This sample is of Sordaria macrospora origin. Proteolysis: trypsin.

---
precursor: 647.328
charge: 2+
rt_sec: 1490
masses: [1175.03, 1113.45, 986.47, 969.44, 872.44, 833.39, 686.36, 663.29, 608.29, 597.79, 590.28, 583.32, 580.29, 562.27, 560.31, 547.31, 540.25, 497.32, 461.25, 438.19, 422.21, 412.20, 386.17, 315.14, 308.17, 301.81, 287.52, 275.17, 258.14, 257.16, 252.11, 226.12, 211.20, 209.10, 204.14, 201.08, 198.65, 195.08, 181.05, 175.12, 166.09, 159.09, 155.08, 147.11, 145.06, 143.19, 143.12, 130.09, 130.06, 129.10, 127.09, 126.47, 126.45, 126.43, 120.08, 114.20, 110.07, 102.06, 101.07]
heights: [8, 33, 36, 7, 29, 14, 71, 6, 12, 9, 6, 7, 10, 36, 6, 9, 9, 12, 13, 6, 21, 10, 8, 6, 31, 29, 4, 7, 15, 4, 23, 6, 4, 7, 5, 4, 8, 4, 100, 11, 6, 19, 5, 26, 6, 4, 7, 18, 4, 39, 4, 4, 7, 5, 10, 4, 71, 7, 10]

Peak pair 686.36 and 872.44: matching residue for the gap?
The difference is 186.08, which corresponds to tryptophan (W), residue mass 186.08.

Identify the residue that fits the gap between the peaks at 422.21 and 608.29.
Here the gap is 186.08, a match for tryptophan (W) with its residue mass of 186.08.

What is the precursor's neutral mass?
With 1.00728 as the proton mass, (m/z − 1.00728) × 2 = 1292.641 Da.

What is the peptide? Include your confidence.
VAHNWPQWQK
P(correct): 0.99

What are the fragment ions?
immonium Q at 101.07, immonium H at 110.07, y1-H2O+ at 129.10, y1-NH3+ at 130.09, a2+ at 143.12, y1+ at 147.11, immonium W at 159.09, internal AH at 209.10, internal PQ at 226.12, internal HN at 252.11, y2-H2O+ at 257.16, y2-NH3+ at 258.14, y2+ at 275.17, b3+ at 308.17, internal QW at 315.14, internal WPQ at 412.20, b4+ at 422.21, y3+ at 461.25, y8++ at 562.27, b5-H2O+ at 590.28, y9++ at 597.79, b5+ at 608.29, y5+ at 686.36, b7+ at 833.39, y6+ at 872.44, y7+ at 986.47

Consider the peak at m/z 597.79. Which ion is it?
m/z 597.79 is due to y9++, that is, the last 9 residues (AHNWPQWQK), charge 2+.

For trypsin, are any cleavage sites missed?
The peptide contains none.

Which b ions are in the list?
b3, b4, b5 and b7.